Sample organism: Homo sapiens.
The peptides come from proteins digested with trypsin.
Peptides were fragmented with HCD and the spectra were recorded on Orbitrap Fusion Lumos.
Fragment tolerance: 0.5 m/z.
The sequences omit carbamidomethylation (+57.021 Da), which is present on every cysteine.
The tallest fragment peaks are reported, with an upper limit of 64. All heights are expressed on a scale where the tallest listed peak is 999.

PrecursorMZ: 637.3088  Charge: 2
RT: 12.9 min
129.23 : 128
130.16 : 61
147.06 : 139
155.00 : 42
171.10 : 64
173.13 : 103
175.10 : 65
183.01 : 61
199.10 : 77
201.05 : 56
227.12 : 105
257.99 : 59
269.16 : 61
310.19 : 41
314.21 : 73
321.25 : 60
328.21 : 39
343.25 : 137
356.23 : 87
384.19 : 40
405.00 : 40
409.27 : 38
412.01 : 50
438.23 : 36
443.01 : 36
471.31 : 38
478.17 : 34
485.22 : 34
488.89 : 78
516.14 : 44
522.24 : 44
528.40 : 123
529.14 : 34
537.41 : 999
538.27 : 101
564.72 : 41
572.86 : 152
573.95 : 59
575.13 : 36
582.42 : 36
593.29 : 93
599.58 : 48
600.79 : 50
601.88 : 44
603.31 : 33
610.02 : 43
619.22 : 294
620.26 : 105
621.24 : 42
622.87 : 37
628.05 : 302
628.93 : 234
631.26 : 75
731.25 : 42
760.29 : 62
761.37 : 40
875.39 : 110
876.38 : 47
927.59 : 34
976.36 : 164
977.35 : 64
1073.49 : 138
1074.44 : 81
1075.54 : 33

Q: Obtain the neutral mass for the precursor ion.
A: 1272.603 Da, found by subtracting 1.00728 from the m/z and multiplying the difference by 2.

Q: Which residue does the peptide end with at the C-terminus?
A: Lysine, symbol K.

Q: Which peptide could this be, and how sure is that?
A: EAPTDECKPVK (0.99)

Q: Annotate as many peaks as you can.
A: 147.06 y1, 343.25 y3, 471.31 y4, 631.26 y5, 760.29 y6, 875.39 y7, 438.23 y7^2+, 976.36 y8, 1073.49 y9, 537.41 y9^2+, 572.86 y10^2+, 201.05 b2, 528.40 y9-18^2+, 183.01 b2-18, 173.13 a2, 628.05 parent-18^2+, 761.37 y6 iso1, 876.38 y7 iso1, 977.35 y8 iso1, 1074.44 y9 iso1